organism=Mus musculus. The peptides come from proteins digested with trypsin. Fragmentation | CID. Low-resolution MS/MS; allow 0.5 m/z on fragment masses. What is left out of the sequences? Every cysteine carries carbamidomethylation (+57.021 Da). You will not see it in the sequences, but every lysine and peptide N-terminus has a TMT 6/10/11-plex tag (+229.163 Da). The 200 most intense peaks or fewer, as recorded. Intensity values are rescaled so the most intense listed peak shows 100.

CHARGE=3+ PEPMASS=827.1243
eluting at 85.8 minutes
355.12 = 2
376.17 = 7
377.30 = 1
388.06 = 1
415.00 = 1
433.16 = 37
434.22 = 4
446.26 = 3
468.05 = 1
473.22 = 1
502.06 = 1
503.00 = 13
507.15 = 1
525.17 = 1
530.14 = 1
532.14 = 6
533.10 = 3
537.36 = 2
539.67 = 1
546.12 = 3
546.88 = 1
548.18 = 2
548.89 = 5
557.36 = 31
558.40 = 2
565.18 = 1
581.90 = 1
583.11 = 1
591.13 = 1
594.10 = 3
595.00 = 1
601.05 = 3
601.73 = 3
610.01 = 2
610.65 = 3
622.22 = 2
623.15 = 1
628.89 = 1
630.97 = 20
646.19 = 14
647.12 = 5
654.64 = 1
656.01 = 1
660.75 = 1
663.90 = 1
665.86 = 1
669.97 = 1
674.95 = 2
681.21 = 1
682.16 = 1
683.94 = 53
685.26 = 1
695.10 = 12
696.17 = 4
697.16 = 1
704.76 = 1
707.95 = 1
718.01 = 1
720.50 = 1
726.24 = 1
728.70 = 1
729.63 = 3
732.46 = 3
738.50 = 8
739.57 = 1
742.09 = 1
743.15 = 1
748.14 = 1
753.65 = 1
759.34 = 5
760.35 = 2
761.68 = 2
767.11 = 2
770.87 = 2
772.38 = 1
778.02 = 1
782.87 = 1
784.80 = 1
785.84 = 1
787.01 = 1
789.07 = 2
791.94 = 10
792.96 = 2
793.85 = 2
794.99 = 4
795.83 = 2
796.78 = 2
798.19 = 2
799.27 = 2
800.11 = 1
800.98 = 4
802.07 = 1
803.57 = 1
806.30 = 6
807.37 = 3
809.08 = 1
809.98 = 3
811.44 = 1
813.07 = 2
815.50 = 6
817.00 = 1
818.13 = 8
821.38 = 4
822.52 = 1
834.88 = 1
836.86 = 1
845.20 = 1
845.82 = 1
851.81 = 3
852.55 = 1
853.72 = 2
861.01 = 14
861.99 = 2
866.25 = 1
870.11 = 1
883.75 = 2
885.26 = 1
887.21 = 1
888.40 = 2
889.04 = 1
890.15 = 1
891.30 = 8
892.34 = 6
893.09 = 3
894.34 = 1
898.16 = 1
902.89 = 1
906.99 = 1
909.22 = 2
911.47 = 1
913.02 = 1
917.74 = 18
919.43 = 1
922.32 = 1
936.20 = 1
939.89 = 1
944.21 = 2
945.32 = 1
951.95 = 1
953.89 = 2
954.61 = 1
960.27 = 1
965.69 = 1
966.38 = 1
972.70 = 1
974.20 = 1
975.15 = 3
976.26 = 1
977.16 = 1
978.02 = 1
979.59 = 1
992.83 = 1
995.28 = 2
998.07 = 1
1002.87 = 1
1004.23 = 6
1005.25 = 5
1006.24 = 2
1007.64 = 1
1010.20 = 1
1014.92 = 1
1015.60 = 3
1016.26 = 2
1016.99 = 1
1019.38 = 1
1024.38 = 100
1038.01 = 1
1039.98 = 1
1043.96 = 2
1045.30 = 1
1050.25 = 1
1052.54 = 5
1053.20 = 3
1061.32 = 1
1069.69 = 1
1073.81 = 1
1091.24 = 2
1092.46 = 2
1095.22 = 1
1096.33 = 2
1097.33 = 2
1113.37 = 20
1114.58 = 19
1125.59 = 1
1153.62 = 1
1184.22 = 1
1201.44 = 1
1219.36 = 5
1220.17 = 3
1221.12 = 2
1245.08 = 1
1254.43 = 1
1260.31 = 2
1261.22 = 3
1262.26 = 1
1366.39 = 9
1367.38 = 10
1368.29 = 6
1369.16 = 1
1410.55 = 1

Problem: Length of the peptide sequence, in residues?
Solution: A total of 18 residues.

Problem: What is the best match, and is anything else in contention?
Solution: NSYTPVLSQFPQELNVGK, 99%

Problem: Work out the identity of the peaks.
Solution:
376.17: y1
377.30: y1 isotope
433.16: y2
434.22: y2 isotope
532.14: y3
533.10: y3 isotope
557.36: y8++
594.10: b3
630.97: y9++
646.19: y4
647.12: y4 isotope
683.94: b10++
695.10: b4
696.17: b4 isotope
759.34: y5
760.35: y5 isotope
791.94: b5
792.96: b5 isotope
794.99: y12++
861.01: b13++
891.30: b6
892.34: b6 isotope
893.09: y14++
917.74: b14++
1004.23: b7
1005.25: b7 isotope
1024.38: b16++
1091.24: b8
1113.37: y8
1219.36: b9
1220.17: b9 isotope
1366.39: b10

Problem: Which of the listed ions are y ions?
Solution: y1, y2, y3, y4, y5, y8, y9, y12 and y14.

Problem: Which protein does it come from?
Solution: Protein unc-13 homolog B (Unc13b, Q9Z1N9), residues 995 to 1012; it is shared, with other genes numbering 1.

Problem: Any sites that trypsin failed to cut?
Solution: There are none.

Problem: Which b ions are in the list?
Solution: b3, b4, b5, b6, b7, b8, b9, b10, b13, b14 and b16.